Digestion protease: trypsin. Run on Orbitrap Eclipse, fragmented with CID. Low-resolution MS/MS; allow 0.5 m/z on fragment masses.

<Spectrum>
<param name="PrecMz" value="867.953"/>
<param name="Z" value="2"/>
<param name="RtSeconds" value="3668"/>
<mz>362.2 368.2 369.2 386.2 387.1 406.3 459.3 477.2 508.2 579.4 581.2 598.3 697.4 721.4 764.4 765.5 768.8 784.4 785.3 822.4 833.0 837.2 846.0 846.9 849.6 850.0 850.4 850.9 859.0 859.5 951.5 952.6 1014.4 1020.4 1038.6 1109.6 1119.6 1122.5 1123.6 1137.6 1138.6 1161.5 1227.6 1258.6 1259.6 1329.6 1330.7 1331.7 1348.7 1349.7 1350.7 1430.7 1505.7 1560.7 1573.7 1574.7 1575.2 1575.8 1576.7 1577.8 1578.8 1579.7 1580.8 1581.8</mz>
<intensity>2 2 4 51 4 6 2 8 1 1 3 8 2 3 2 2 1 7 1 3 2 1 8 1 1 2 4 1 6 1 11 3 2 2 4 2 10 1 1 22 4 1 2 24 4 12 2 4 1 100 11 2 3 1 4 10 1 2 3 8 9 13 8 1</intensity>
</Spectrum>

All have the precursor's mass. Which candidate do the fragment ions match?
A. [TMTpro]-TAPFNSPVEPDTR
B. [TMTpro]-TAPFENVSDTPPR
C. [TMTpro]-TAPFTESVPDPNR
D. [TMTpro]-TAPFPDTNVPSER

C fits best.

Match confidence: 99%
Labelled peaks: 1349.7 (b10), 386.2 (y3), 1258.6 (y11), 1137.6 (b8), 1329.6 (y12), 1350.7 (b10 isotope), 951.5 (b6), 1119.6 (b8-H2O), 477.2 (b2), 598.3 (y5), 784.4 (y7), 859.0 (prec-H2O++), 406.3 (b1), 1331.7 (b10-H2O), 1138.6 (b8 isotope), 1038.6 (b7), 1259.6 (y11 isotope), 369.2 (y3-NH3), 387.1 (y3 isotope), 721.4 (b4), 822.4 (b5), 952.6 (b6 isotope), 1330.7 (y12 isotope), 785.3 (y7 isotope)